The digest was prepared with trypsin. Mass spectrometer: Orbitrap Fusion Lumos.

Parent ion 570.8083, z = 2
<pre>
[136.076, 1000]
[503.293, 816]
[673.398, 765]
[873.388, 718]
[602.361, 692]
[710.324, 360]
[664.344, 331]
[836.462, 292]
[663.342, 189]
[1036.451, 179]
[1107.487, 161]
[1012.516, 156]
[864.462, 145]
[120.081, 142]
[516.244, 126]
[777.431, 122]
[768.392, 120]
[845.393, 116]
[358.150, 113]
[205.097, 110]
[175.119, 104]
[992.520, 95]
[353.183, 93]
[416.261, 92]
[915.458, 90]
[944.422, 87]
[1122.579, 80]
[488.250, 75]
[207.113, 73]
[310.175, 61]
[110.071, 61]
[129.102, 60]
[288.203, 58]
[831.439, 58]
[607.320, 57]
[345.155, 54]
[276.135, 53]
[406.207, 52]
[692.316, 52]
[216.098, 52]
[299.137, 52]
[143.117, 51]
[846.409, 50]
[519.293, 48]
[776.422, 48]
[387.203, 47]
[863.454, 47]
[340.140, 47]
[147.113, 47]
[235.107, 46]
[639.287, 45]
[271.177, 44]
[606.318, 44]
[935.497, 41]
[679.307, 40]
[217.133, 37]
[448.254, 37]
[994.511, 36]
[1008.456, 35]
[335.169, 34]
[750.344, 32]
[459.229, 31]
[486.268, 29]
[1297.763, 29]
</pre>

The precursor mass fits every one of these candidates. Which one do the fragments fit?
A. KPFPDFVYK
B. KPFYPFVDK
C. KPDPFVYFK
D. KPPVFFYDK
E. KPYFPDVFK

Final answer: A, KPFPDFVYK. The b and y ion matches total 7 for A, 5 for B, 4 for C, 4 for D and 4 for E.

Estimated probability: 99%
Fragment matches: 147.113 y1, 310.175 y2, 768.392 y6, 915.458 y7, 1012.516 y8, 831.439 b7, 994.511 b8, 129.102 y1-H2O, 120.081 immonium F, 136.076 immonium Y